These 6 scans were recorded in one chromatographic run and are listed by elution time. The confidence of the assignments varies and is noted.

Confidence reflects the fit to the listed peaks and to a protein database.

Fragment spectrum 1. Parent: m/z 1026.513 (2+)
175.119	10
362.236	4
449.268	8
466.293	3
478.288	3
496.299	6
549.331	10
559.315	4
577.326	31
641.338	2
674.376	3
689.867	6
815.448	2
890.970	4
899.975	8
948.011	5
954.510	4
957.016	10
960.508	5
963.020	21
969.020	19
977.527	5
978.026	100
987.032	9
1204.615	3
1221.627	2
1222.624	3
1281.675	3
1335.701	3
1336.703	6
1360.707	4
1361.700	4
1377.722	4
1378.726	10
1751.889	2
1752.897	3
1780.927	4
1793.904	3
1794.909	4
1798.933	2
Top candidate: (tmtpro)-GSQPPPAAESQSS(ph)LRR
Match confidence: 0.35
Lower-ranked matches: (tmtpro)-GSQPPPAAESQS(ph)SLRR (0.30); (tmtpro)-GSQPPPAAES(ph)QSSLRR (0.25)
Assigned peaks (top candidate): 577.33 b3, 549.33 a3, 175.12 y1, 449.27 b2, 977.53 parent-H3PO4²⁺, 362.24 b1, 559.32 b3-H2O, 1377.72 y13-H3PO4, 674.38 b4, 815.45 y7-H3PO4

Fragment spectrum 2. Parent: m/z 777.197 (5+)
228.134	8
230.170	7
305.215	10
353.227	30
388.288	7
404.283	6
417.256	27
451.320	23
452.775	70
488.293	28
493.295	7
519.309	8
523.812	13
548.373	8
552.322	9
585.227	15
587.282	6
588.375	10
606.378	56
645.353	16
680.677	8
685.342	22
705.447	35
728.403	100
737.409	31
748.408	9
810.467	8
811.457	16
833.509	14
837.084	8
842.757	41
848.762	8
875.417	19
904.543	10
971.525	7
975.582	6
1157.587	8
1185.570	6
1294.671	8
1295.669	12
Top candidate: (tmtpro)-TSIVQAAAGGVPGGGSNNGK(tmtpro)T(ph)PVC(cam)HQC(cam)HK(tmtpro)
Match confidence: 0.80
Lower-ranked matches: (tmtpro)-TSIVQAAAGGVPGGGS(ph)NNGK(tmtpro)TPVC(cam)HQC(cam)HK(tmtpro) (0.10)
Assigned peaks (top candidate): 606.38 b3, 705.45 b4, 451.32 y1, 685.34 y8²⁺, 833.51 b5, 305.22 intact tag, 588.38 y2, 904.54 b6, 748.41 y3, 1157.59 y15-H3PO4²⁺, 1294.67 parent³⁺, 680.68 y11³⁺, 493.30 b2, 971.53 y11-H3PO4²⁺, 587.28 y6²⁺, 975.58 b7

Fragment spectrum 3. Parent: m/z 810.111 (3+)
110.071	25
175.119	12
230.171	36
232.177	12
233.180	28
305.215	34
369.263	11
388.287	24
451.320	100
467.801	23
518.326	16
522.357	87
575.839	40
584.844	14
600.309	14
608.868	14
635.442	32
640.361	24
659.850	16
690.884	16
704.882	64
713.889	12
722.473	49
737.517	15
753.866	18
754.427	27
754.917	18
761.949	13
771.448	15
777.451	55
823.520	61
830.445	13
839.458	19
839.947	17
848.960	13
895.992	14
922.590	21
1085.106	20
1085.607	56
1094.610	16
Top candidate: (tmtpro)-K(tmtpro)QS(ph)TDEEVTSLAK(tmtpro)
Match confidence: 0.95
Lower-ranked matches: (tmtpro)-K(tmtpro)QST(ph)DEEVTSLAK(tmtpro) (0.05)
Assigned peaks (top candidate): 451.32 y1, 522.36 y2, 704.88 b7-H3PO4²⁺, 823.52 y5, 777.45 parent-H3PO4³⁺, 722.47 y4, 575.84 b5-H3PO4²⁺, 305.22 intact tag, 635.44 y3, 640.36 b6-H3PO4²⁺, 467.80 b3-H3PO4²⁺, 922.59 y6, 753.87 b7²⁺, 518.33 b4-H3PO4²⁺, 737.52 b1, 369.26 b1²⁺

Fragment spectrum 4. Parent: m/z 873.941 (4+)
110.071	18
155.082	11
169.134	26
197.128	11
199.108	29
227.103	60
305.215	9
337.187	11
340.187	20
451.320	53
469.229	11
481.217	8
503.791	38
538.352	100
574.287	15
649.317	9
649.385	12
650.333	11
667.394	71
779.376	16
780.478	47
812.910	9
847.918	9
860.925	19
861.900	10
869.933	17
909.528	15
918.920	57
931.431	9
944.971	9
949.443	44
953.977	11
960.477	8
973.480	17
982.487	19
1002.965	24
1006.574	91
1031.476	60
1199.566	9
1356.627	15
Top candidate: (tmtpro)-SEEETS(ph)PLVTHQNPAGPVASAPELESK(tmtpro)
Match confidence: 0.65
Lower-ranked matches: (tmtpro)-SEEET(ph)SPLVTHQNPAGPVASAPELESK(tmtpro) (0.35)
Assigned peaks (top candidate): 538.35 y2, 1006.57 y6, 667.39 y3, 227.10 internal PE, 1031.48 b16²⁺, 918.92 b13²⁺, 451.32 y1, 780.48 y4, 949.44 b6-H3PO4, 503.79 y6²⁺, 199.11 internal PE-CO, 169.13 internal PV-CO, 1002.97 b15²⁺, 340.19 internal PEL, 982.49 b16-H3PO4²⁺, 110.07 Imm-H, 869.93 b13-H3PO4²⁺, 779.38 b4, 1356.63 b9, 909.53 y5, 649.39 y3-H2O, 953.98 b15-H3PO4²⁺, 469.23 internal PELE, 155.08 internal GP, 197.13 internal PV, 650.33 b3, 861.90 b12²⁺, 305.22 intact tag, 812.91 b12-H3PO4²⁺, 1199.57 b20-H2O²⁺, 481.22 internal THQN

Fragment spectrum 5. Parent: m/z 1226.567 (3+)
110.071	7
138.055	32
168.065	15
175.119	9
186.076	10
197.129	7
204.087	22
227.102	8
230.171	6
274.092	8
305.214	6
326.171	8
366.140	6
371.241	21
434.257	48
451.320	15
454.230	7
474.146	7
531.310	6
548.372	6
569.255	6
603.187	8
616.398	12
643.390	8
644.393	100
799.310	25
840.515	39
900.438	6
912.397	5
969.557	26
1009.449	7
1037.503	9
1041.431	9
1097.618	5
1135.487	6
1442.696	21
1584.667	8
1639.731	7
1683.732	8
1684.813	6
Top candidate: (tmtpro)-EPLPVEQDDDIEVIVDETSDHTEETS(ph)PVR
Match confidence: 0.80
Lower-ranked matches: (tmtpro)-EPLPVEQDDDIEVIVDETSDHT(ph)EETSPVR (0.10); (tmtpro)-EPLPVEQDDDIEVIVDETSDHTEET(ph)SPVR (0.10)
Assigned peaks (top candidate): 644.39 b3, 434.26 b1, 840.52 b5, 969.56 b6, 371.24 y3, 1442.70 b10, 616.40 a3, 175.12 y1, 1037.50 y9-H3PO4, 1683.73 y15-H3PO4, 1584.67 y14-H3PO4, 326.17 internal PVE, 454.23 internal PVEQ, 110.07 Imm-H, 474.15 internal QDDD, 197.13 internal PV, 900.44 y8-H3PO4, 1135.49 y9, 569.26 internal PVEQD, 531.31 b2, 305.21 intact tag, 1684.81 b12, 1097.62 b7

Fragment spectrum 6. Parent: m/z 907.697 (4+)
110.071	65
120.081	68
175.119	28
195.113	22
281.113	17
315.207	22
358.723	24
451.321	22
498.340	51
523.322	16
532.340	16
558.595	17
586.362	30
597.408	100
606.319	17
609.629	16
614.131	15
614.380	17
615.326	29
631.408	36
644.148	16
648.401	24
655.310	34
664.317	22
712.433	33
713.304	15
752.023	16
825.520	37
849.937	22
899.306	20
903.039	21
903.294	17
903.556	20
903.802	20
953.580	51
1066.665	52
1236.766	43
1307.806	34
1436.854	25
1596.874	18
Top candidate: (tmtpro)-RVS(ph)SSS(ph)ELDLPSGDHC(cam)EAGLLQLDVPLLR
Match confidence: 0.40
Lower-ranked matches: (tmtpro)-RVS(ph)SS(ph)SELDLPSGDHC(cam)EAGLLQLDVPLLR (0.25); (tmtpro)-RVSS(ph)SS(ph)ELDLPSGDHC(cam)EAGLLQLDVPLLR (0.10); (tmtpro)-RVS(ph)S(ph)SSELDLPSGDHC(cam)EAGLLQLDVPLLR (0.05)
Assigned peaks (top candidate): 597.41 y5, 110.07 Imm-H, 1066.67 y9, 953.58 y8, 498.34 y4, 1236.77 y11, 825.52 y7, 1307.81 y12, 712.43 y6, 175.12 y1, 1436.85 y13, 358.72 b4-H3PO4²⁺, 315.21 b3-H3PO4²⁺, 664.32 b9-H3PO4²⁺, 1596.87 y14, 713.30 b9²⁺

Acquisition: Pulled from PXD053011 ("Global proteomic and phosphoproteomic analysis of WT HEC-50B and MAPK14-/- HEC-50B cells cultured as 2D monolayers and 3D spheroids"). The analysed material came from Homo sapiens. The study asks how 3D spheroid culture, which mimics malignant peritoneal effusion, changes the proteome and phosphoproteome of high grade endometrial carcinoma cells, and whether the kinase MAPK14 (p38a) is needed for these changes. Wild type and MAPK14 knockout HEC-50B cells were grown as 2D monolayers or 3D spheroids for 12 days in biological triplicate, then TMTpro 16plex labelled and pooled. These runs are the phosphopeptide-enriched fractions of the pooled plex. Sample details: strain: HEC-50B; material: cells; time: 12 days culture; extract: phosphopeptides (Fe-NTA enrichment); mixed conditions: wild type and MAPK14 knockout, 2D monolayer and 3D spheroid; fraction: 1. Digestion was done with trypsin. Precursors were fragmented using HCD; instrument: Orbitrap Exploris 480.